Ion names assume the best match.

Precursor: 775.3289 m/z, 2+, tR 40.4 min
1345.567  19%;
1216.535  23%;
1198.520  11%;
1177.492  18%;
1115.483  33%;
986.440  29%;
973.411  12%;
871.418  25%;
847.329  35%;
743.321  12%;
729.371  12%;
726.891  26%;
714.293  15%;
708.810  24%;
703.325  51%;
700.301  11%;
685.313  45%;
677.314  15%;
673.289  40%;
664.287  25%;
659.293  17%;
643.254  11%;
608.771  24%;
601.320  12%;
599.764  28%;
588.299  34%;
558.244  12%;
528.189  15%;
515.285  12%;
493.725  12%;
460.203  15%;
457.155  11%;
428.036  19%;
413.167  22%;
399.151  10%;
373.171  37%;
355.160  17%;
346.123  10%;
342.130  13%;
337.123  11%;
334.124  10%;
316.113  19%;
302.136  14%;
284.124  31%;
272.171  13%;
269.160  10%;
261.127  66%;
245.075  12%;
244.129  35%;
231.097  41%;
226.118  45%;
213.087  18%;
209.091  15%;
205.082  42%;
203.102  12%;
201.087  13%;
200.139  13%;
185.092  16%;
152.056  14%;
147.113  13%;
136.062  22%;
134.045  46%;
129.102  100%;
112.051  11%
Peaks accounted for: 134.045: y1 | 185.092: int. DP-CO | 201.087: int. EA | 203.102: int. ET-CO | 205.082: y2 | 213.087: int. DP | 226.118: b2-H2O | 231.097: int. ET | 244.129: b2 | 245.075: int. DE | 284.124: int. DPA | 302.136: int. TEA | 316.113: y3-H2O | 334.124: y3 | 346.123: int. DET | 355.160: b3-H2O | 373.171: b3 | 399.151: int. DPAD | 413.167: int. PADE | 460.203: b4 | 493.725: b9^2+ | 558.244: b10^2+ | 588.299: b5 | 599.764: b11-H2O^2+ | 608.771: b11^2+ | 643.254: int. PADETE | 664.287: b12-H2O^2+ | 673.289: b12^2+ | 685.313: b6-H2O | 700.301: b13-NH3^2+ | 703.325: b6 | 708.810: b13^2+ | 847.329: y8 | 871.418: b8 | 986.440: b9 | 1115.483: b10 | 1177.492: y11 | 1198.520: b11-H2O | 1216.535: b11 | 1345.567: b12
Best candidate: N[Deamidated]KESKDPADETEAD
Est. probability: 99%
Mods: deamidation on N1
Error: +0.3 ppm
Matched intensity: 67%
Neutral mass: 1548.643 Da
Order taken from the database: N1-K2, P7-A8

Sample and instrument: The study covers Macaca mulatta and Rattus norvegicus. Enzymatic digestion was performed using trypsin. Data acquired on Q Exactive.